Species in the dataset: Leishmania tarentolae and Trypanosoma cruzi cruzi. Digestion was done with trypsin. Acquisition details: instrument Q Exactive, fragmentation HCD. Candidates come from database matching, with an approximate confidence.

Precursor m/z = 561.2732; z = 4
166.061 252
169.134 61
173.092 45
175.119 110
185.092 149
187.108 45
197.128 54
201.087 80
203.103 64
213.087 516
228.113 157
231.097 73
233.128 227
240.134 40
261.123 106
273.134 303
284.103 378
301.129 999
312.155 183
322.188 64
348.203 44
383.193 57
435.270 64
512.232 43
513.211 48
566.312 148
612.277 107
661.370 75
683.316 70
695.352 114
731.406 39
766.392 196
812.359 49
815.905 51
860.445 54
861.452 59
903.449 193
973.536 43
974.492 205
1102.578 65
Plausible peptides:
- YHPDVAEEAQKAHAEMLFR | 0.99
Mods: none
Calculated mass: 2241.0637 Da
Share of listed intensity explained: 69%
Backbone bonds with an ion: 14 of 18
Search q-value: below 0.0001
Precursor neutral mass: 2241.064 Da
Order taken from the database: Y1-H2, P3-D4, E8-Q10
Assigned peaks: 173.092 is int. AE-CO, 175.119 is y1, 185.092 is int. PD-CO, 201.087 is int. AE, 213.087 is int. PD, 273.134 is a2, 301.129 is b2, 312.155 is int. PDV, 322.188 is y2, 383.193 is int. PDVA, 435.270 is y3, 512.232 is int. PDVAE, 513.211 is b4, 566.312 is y4, 612.277 is b5, 683.316 is b6, 695.352 is y5, 766.392 is y6, 812.359 is b7, 815.905 is y14^2, 903.449 is y7, 974.492 is y8, 1102.578 is y9